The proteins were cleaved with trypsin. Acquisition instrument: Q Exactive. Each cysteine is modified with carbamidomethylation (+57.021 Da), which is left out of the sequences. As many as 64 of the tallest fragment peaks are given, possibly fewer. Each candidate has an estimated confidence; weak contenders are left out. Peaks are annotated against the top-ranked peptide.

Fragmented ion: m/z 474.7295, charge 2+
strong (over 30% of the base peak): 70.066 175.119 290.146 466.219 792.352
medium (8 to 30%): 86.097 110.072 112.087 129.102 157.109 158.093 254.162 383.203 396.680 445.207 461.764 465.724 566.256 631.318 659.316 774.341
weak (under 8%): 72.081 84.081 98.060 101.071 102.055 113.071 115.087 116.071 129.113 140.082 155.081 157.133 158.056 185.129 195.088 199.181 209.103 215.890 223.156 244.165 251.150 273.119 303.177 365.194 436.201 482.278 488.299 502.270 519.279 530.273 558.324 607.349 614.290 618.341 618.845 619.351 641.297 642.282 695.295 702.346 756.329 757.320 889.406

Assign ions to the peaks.
70.066 is imm(P); 102.055 is imm(E); 112.087 is imm(R-NH3); 129.113 is a1; 157.109 is y1-H2O; 158.093 is y1-NH3; 175.119 is y1; 254.162 is b2; 273.119 is y2-NH3; 290.146 is y2; 365.194 is b3-H2O; 383.203 is b3; 396.680 is y6++; 465.724 is precursor-H2O++; 466.219 is precursor-NH3++; 530.273 is b4; 566.256 is y4; 631.318 is a5; 642.282 is b5-NH3; 659.316 is b5; 695.295 is y5; 756.329 is b6-H2O; 757.320 is b6-NH3; 774.341 is b6; 792.352 is y6

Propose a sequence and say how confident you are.
RPEFEDR (99%)

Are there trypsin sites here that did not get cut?
None.